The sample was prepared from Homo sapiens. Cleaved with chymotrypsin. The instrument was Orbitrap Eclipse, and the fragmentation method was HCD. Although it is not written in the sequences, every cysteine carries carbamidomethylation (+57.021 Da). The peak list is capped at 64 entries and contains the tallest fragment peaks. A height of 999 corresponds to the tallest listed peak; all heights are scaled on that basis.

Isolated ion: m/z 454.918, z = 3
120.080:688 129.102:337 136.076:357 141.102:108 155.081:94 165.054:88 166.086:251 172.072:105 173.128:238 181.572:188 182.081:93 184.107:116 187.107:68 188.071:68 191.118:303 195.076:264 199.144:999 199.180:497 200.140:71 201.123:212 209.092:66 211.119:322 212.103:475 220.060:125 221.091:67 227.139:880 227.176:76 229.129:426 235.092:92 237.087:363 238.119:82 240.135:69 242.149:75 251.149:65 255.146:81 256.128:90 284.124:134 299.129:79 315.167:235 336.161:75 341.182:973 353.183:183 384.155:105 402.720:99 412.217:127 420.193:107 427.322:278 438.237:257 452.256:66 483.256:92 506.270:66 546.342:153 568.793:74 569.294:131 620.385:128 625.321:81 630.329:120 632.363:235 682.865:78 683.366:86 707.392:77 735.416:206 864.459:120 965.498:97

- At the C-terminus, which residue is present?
  Phenylalanine, symbol F.

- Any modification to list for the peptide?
  None.

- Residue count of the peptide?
  Number of residues: 12.

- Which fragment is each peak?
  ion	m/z
y1	166.086
y5	620.385
y6	735.416
y7	864.459
y8	965.498
y8++	483.256
y10++	568.793
y11++	625.321
b2	227.176
a2	199.180
F immonium	120.080

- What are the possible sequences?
  LLGNTEDARKVF
ID confidence: firm, 99%

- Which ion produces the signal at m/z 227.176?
  The signal at m/z 227.176 is annotated b2: the first 2 residues (LL), charge 1+.

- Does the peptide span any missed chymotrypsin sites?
  n = 2; after L1 and L2.

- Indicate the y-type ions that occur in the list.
  y1, y5, y6, y7, y8, y10 and y11.

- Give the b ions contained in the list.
  b2.